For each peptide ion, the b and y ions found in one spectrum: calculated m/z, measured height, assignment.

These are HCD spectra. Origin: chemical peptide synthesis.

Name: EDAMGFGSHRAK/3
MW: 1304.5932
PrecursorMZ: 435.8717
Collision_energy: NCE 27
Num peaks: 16
147.1128 5 y1
218.1499 1 y2
245.0768 3 b2
299.6746 2 y5(2+)
328.1854 10 y6(2+)
374.2510 2 y3
401.7196 11 y7(2+)
430.2303 100 y8(2+)
495.7505 36 y9(2+)
511.3099 4 y4
531.2691 22 y10(2+)
588.7826 17 y11(2+)
598.3420 2 y5
655.3634 12 y6
802.4318 1 y7
859.4533 4 y8

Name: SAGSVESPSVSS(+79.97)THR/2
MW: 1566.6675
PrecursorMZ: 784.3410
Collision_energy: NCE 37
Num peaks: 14
159.0764 100 b2
175.1190 62 y1
216.0979 74 b3
303.1299 82 b4
312.1779 23 y2
402.1983 16 b5
413.2256 43 y3
475.7082 14 y8(2+)
531.2409 14 b6
667.2559 13 y5
766.3243 11 y6
950.4091 71 y8
1037.4412 35 y9
1166.4838 14 y10

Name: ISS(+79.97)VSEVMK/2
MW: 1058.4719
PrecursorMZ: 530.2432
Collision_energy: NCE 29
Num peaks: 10
147.1128 56 y1
201.1234 59 b2
278.1533 31 y2
368.1217 8 b3
377.2217 17 y3
506.2643 12 y4
593.2963 96 y5
692.3647 35 y6
859.3631 72 y7
946.3951 100 y8

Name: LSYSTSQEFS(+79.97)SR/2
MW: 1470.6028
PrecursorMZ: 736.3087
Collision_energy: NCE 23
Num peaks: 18
175.1190 9 y1
201.1234 22 b2
262.1510 20 y2
364.1867 13 b3
429.1494 36 y3
451.2187 20 b4
511.2029 7 y8(2+)
552.2664 12 b5
576.2178 21 y4
636.2506 100 y10(2+)
679.7667 23 y11(2+)
705.2604 22 y5
833.3189 14 y6
896.3996 13 b8
920.3510 74 y7
1021.3986 51 y8
1108.4307 74 y9
1271.4940 22 y10

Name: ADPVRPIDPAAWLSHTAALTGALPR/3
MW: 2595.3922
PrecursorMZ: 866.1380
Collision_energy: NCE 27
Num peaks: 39
175.1190 9 y1
272.1717 16 y2
385.2558 6 y3
456.2929 6 y4
513.3143 19 y5
516.7773 3 b10(2+)
539.2936 6 b5
552.2958 19 b11(2+)
554.3171 34 y11(2+)
597.8331 25 y12(2+)
614.3621 25 y6
645.3355 28 b12(2+)
654.3751 12 y13(2+)
701.8775 9 b13(2+)
727.4461 25 y7
745.3936 6 b14(2+)
747.4148 16 y14(2+)
782.9333 3 y15(2+)
813.9230 22 b15(2+)
864.4574 100 b8
866.9783 81 y17(2+)
869.5203 69 y9
899.9654 16 b17(2+)
935.4839 22 b18(2+)
970.5680 59 y10
992.0260 12 b19(2+)
1029.5602 9 y20(2+)
1032.5472 6 b10
1042.5498 12 b20(2+)
1103.5844 31 b11
1106.5791 6 b22(2+)
1107.6270 28 y11
1163.1211 6 b23(2+)
1194.6589 41 y12
1289.6637 12 b12
1307.7430 6 y13
1402.7478 9 b13
1489.7798 12 b14
1493.8223 3 y14

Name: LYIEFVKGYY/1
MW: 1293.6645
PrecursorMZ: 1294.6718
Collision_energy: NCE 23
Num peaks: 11
519.2813 4 b4
530.2609 34 y4
629.3293 11 y5
666.3497 18 b5
765.4182 54 b6
776.3978 9 y6
893.5131 18 b7
905.4404 6 y7
950.5346 34 b8
1018.5244 4 y8
1113.5979 100 b9

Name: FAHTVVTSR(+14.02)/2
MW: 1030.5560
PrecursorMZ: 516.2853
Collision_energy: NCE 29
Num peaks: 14
189.1346 8 y1
219.1128 2 b2
356.1717 33 b3
377.2143 7 y3
407.2325 100 y7(2+)
442.7511 18 y8(2+)
457.2194 11 b4
476.2827 27 y4
556.2878 6 b5
575.3511 45 y5
655.3562 2 b6
676.3988 81 y6
813.4577 14 y7
884.4948 10 y8